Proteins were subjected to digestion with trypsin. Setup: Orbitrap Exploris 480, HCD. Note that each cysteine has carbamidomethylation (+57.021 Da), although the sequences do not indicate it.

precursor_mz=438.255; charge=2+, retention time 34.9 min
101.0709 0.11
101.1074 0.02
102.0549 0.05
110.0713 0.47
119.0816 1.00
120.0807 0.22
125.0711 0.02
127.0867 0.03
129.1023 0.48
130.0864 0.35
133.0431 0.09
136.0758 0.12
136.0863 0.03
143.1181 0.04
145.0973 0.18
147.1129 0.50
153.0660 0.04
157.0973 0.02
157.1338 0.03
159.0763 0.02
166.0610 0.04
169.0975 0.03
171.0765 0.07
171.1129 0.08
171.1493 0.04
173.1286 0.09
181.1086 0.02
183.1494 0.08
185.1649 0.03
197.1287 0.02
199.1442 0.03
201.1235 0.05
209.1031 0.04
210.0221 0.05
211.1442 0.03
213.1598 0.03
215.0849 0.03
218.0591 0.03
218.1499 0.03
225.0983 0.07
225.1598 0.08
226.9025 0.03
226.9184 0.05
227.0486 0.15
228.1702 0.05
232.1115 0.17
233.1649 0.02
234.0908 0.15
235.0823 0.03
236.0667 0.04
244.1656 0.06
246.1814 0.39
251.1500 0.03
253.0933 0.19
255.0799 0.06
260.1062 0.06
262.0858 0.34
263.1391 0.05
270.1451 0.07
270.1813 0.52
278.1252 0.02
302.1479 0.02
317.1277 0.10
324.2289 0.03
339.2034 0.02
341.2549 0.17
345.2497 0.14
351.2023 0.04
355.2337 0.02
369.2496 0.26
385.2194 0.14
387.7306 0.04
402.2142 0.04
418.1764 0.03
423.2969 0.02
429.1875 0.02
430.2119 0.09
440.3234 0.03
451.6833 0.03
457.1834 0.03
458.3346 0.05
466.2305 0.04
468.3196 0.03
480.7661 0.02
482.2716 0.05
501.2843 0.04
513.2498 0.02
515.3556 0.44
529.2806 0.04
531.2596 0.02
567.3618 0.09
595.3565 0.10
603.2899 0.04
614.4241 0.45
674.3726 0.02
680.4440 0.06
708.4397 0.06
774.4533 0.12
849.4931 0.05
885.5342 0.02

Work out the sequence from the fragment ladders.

The precursor, m/z 438.255 with charge state 2+, has neutral mass 874.495 Da.

y series, read from the C-terminus, beginning at water plus a proton (19.018):
y1 147.1129: +128.0951 = K
y2 246.1814: +99.0685 = V
y3 345.2497: +99.0683 = V
y4 458.3346: +113.0849 = L/I
y5 515.3556: +57.0210 = G
y6 614.4241: +99.0685 = V
y7 774.4533: +160.0292 = C(+57.02)
The last y ion falls 101.05 short of MH+, which corresponds to T

Reading the b ions from the N-terminus, with a proton (1.007) as the start:
b2 262.0858: +261.0785 = tentatively C(+57.02) + T, or M(+15.99) + N, order unknown
b? 418.1764: +156.0906 = tentatively R, or G + V, order unknown
b? 531.2596: +113.0832 = L/I
Mass difference, last b ion to MH+ minus H2O: 326.23 = an unread stretch

Calculated mass 874.495 Da; matched peptide TCVGLVVK. The mass differences alone cannot distinguish L from I.

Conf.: near certain, 99%
What each peak is:
147.1129: y1
246.1814: y2
345.2497: y3
458.3346: y4
515.3556: y5
614.4241: y6
774.4533: y7
387.7306: y7(2+)
262.0858: b2
418.1764: b4
531.2596: b5
129.1023: y1-H2O
130.0864: y1-NH3
228.1702: y2-H2O
440.3234: y4-H2O
513.2498: b5-H2O
234.0908: a2
270.1813: internal VGL
317.1277: internal CVG
369.2496: internal VGLV
430.2119: internal CVGL
101.1074: K immonium
133.0431: C(cam) immonium